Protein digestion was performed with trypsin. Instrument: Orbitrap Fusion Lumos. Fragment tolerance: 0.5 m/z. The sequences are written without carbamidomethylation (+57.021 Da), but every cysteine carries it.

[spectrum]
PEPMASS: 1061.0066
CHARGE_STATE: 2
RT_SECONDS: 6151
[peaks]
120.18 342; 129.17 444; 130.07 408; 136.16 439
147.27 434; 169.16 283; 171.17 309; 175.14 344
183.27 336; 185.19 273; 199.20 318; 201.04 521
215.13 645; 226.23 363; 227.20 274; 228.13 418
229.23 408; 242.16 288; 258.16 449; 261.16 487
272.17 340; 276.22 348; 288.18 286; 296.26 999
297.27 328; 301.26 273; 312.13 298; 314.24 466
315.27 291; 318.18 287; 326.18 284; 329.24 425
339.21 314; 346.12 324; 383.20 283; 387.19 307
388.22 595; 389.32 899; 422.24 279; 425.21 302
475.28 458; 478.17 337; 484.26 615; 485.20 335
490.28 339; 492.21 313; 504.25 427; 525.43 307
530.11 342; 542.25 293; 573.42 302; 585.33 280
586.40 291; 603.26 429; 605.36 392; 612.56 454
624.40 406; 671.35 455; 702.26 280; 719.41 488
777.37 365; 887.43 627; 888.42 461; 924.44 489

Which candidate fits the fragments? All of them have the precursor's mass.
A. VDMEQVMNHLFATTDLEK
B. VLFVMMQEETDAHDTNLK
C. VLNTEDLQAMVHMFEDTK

A

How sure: confident, 99%
Annotated peaks:
120.18,immonium F
129.17,y1-H2O
147.27,y1
215.13,b2
276.22,y2
318.18,a3
346.12,b3
389.32,y3
475.28,b4
504.25,y4
585.33,b5-H2O
586.40,b5-NH3
603.26,b5
605.36,y5
702.26,b6
777.37,y7
924.44,y8